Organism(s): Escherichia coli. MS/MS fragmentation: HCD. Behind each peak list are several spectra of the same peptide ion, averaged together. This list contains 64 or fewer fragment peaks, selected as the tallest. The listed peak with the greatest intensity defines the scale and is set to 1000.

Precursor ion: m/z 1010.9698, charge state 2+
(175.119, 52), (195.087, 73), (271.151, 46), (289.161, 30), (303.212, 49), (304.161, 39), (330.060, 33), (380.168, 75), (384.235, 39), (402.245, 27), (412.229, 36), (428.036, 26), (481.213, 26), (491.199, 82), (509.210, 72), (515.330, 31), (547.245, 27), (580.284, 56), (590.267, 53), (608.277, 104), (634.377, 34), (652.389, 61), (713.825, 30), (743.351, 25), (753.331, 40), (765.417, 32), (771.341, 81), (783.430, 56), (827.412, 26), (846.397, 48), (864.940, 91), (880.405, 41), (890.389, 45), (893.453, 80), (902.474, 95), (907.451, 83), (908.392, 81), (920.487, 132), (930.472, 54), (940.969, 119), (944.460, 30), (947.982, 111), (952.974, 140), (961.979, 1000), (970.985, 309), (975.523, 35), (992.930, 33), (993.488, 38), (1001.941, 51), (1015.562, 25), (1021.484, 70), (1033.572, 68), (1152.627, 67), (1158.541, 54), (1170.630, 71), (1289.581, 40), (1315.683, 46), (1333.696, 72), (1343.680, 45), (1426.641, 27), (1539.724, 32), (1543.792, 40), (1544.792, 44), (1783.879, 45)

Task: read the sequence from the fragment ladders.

The 2+ precursor at m/z 1010.9698 corresponds to a neutral mass of 2019.925 Da.

For the y series, read from the C-terminus and start from water plus a proton (19.018):
y1 175.119: +156.101 = R
y 289.161: +114.042 = perhaps N, or G + G
y 402.245: +113.084 = L/I
y 515.330: +113.085 = L/I
y 652.389: +137.059 = H
y 783.430: +131.041 = M
y 920.487: +137.057 = H
y 1033.572: +113.085 = L/I
Last y ion to whole peptide (MH+): 987.36 = a gap, left open

b-ion ladder, read starting at the N-terminus, from a single proton (1.007):
b2 195.087: +194.080 = tentatively G + H, order unknown
b4 380.168: +185.081 = tentatively A + N, or G + Q, order unknown
b5 509.210: +129.042 = E
b6 608.277: +99.067 = V
b7 771.341: +163.064 = Y

Between the cleavages of b 771.341 and y 1033.572, by the precursor mass: 217.03 = H(+79.97)

The steps fix <gap 194.080><gap 185.081>EVYH[+79.9663]LHMHLL<gap 114.042>R, where a mass stands for residues that they leave open. Mass does not tell L from I, so L stands for either.

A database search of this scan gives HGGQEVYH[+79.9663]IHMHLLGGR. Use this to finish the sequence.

HG weighs 194.080, for the gap of 194.080.
GQ weighs 185.080, for the gap of 185.081.
GG weighs 114.043, for the gap of 114.042.
Its calculated mass is 2019.925 Da, and the precursor gives 2019.925.

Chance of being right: 0.99
Identified fragments: 175.119: y1+; 195.087: b2+; 271.151: y3-H2O+; 289.161: y3+; 380.168: b4+; 384.235: y4-H2O+; 402.245: y4+; 481.213: a5+; 491.199: b5-H2O+; 509.210: b5+; 515.330: y5+; 580.284: a6+; 590.267: b6-H2O+; 608.277: b6+; 652.389: y6+; 743.351: a7+; 753.331: b7-H2O+; 771.341: b7+; 783.430: y7+; 920.487: y8+; 961.979: precursor-H3PO4++; 1033.572: y9+